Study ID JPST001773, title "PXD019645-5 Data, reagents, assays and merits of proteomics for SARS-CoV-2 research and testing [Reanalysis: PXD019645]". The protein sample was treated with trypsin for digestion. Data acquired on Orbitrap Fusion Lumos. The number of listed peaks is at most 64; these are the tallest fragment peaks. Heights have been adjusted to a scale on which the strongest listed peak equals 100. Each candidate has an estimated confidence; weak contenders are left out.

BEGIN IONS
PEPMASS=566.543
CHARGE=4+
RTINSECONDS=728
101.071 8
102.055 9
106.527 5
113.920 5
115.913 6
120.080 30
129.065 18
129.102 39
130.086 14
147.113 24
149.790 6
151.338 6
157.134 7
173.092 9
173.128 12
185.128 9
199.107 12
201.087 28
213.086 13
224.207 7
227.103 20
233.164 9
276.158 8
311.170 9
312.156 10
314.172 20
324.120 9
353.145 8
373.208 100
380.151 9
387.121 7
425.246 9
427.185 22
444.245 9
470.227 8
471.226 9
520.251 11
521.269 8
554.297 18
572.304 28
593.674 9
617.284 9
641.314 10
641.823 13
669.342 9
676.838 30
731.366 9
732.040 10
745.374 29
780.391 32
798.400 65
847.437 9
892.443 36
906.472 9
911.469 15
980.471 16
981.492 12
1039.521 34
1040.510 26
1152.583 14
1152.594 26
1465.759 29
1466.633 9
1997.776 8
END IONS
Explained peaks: y1 +K at 147.113 | y2 +E at 276.158 | y3 +P at 373.208 | y5 +ED at 617.284 | y6 +K at 745.374 | y7 +F at 892.443 | y8 +F at 1039.521 | y8(2+) at 520.251 | y9 +L at 1152.594 | y10(2+) +E at 641.314 | y11(2+) +A at 676.838 | y12 +I at 1465.759 | y19(3+) at 731.366 | b2 +AG at 129.065 | b6 at 572.304 | b8 +PE at 798.400 | b9 +I at 911.469 | y1-H2O at 129.102 | y1-NH3 at 130.086 | y4-H2O at 470.227 | b4-H2O at 311.170 | b6-H2O at 554.297 | b8-H2O at 780.391 | a2 at 101.071 | internal IA-CO at 157.134 | internal AE-CO at 173.092 | internal IA at 185.128 | internal PE-CO at 199.107 | internal AE at 201.087 | internal DP at 213.086 | internal PE at 227.103 | internal EIA at 314.172 | internal SLKD at 444.245 | imm. E at 102.055 | imm. F at 120.080
Suggested sequence: AGSLKDPEIAELFFKEDPEK
Confidence: confident
Competing matches: none in contention
Backbone bonds with an ion: 14 of 19 | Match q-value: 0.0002